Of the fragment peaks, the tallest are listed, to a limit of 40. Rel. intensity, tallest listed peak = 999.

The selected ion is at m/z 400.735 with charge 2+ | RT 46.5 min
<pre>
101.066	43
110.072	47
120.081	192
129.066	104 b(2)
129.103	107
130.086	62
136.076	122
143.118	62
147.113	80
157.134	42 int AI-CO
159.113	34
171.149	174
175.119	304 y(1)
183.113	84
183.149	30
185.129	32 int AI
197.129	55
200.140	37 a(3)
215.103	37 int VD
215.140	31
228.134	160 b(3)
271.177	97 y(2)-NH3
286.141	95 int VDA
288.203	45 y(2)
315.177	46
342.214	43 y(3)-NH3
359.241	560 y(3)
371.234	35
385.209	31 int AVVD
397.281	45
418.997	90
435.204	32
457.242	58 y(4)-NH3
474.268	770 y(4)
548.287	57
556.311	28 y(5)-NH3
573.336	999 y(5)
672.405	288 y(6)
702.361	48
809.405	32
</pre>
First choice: GAVVDAIR
Conf.: firm, 99%
Modified residues: none; Elemental formula: C34H61N11O11; Theoretical neutral mass: 799.4552 Da; Explained intensity: 71%; Protein: NADP-dependent oxidoreductase domain-containing protein (g.15371, A0A1B6GJ45); Protein positions: 98-105; Observed mass: 799.455 Da; Residues whose order the peaks leave open: G1-A2

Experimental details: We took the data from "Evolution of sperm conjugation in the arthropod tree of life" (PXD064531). Experimental condition: organism: Cuerna striata; material: spermatostyles (pooled from several males); extract: SDS-PAGE gel slice, in-gel tryptic digest; fraction: gel slice 2. Enzyme used for proteolysis: trypsin. MS instrument: Orbitrap Fusion Lumos.